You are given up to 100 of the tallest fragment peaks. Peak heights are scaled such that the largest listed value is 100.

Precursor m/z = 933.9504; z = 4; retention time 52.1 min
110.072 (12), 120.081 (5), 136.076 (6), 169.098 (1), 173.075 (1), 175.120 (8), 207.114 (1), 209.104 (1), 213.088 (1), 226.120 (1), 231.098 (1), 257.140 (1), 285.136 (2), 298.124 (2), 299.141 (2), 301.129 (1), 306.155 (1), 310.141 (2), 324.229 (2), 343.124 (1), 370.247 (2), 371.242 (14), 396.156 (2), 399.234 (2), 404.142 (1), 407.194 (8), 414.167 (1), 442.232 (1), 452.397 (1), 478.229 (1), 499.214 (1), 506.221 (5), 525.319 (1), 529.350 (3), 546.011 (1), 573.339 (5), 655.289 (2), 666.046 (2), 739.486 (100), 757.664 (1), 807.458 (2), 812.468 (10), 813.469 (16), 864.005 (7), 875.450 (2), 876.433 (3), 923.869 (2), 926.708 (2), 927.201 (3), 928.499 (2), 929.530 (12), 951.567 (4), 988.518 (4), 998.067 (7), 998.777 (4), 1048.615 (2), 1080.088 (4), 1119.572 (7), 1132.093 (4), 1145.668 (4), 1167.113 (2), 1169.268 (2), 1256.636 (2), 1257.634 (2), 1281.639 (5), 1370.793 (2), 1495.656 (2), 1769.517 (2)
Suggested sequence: [Acetyl]-MPAHFSDSAQTEAC[Carbamidomethyl]YHMLSRPQPPPDPLLLQR
Reliability: 0.90
Other candidates: none close
Modifications: acetylation on the N-terminus and carbamidomethylation on C14 | Formula: C163H250N46O49S3 | Calculated mass: 3731.7647 Da | Backbone bonds with an ion: 11 of 31 | Source protein: Fermitin family homolog 3 (FERMT3, Q86UX7) | Protein positions: 181-212 | Taxon: Homo sapiens | Precursor neutral mass: 3731.772 Da | Order taken from the database: M1-Y15, S19-R20, P21-Q22, P25-D26, P27-L28, L29-Q31
Matched peaks: 739.486 -> y6; 110.072 -> imm(H); 929.530 -> y16++; 175.120 -> y1; 407.194 -> int. PPPD; 864.005 -> y15++; 998.067 -> y17++; 136.076 -> imm(Y); 120.081 -> imm(F); 573.339 -> y10++; 1145.668 -> y10; 998.777 -> b26+++; 951.567 -> y8; 529.350 -> y4; 807.458 -> y14++; 1370.793 -> y12; 655.289 -> int. PAHFSD; 1048.615 -> y9; 399.234 -> y3-NH3; 324.229 -> int. PLL; 285.136 -> int. HF; 370.247 -> y6++; 310.141 -> int. PPD; 231.098 -> b4-H2O++; 306.155 -> int. PAH; 169.098 -> int. PA; 257.140 -> int. HF-CO; 209.104 -> int. AH; 301.129 -> int. YH; 213.088 -> int. PD; 226.120 -> int. PQ

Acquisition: This one is from Homo sapiens. Fragmentation was carried out by HCD.